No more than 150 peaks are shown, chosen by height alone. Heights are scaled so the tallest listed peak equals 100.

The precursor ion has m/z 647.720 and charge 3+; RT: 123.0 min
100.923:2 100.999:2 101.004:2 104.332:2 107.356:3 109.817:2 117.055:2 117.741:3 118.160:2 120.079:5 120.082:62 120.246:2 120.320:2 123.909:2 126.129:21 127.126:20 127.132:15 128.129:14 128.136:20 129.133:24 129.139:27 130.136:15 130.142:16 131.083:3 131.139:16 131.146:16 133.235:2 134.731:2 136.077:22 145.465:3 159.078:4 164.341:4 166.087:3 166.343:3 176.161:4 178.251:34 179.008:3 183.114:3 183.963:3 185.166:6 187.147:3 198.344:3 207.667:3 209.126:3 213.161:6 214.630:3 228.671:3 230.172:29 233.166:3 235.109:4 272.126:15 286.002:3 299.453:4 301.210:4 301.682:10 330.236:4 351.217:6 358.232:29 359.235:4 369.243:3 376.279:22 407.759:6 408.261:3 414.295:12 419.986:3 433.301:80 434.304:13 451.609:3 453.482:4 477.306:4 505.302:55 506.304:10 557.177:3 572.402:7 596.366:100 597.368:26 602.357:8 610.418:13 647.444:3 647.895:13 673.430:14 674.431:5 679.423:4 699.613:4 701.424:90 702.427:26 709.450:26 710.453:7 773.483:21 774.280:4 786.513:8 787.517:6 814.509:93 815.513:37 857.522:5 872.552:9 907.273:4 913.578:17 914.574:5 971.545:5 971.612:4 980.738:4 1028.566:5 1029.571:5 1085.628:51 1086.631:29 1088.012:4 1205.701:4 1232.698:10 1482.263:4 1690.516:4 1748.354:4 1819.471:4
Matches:
- [+229.1629]-QFPVLVGDFLYGK[+229.1629] [99%]
Formula: C89[13C]8H147N17[15N]2O22
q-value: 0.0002
Order not fixed by the main ion series: none
What each peak is: 120.082 = imm. F | 126.129 = reporter ion | 127.126 = reporter ion | 127.132 = reporter ion | 128.129 = reporter ion | 128.136 = reporter ion | 129.133 = reporter ion | 129.139 = reporter ion | 130.136 = reporter ion | 130.142 = reporter ion | 131.139 = reporter ion | 131.146 = reporter ion | 136.077 = imm. Y | 185.166 = VL-CO internal | 213.161 = VL internal | 230.172 = tag ion | 272.126 = VGD internal | 330.236 = a1 | 358.232 = b1 | 359.235 = b1 M+1 | 376.279 = y1 | 433.301 = y2 | 434.304 = y2 M+1 | 477.306 = a2 | 505.302 = b2 | 506.304 = b2 M+1 | 596.366 = y3 | 597.368 = y3 M+1 | 602.357 = b3 | 673.430 = a4 | 674.431 = a4 M+1 | 701.424 = b4 | 702.427 = b4 M+1 | 709.450 = y4 | 710.453 = y4 M+1 | 786.513 = a5 | 787.517 = a5 M+1 | 814.509 = b5 | 815.513 = b5 M+1 | 913.578 = b6 | 914.574 = b6 M+1 | 971.545 = y6 | 1028.566 = y7 | 1029.571 = y7 M+1 | 1085.628 = b8 | 1086.631 = b8 M+1 | 1232.698 = b9

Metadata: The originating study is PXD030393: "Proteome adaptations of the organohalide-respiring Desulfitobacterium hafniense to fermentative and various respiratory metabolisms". This one is from Desulfitobacterium hafniense DCB-2. The sample: strain: DCB-2; material: cells; extract: OFF-Gel peptide fraction; fraction: 07. The digest was prepared with trypsin. Mass spectrometer: Orbitrap Fusion Lumos. Fragmentation method: HCD.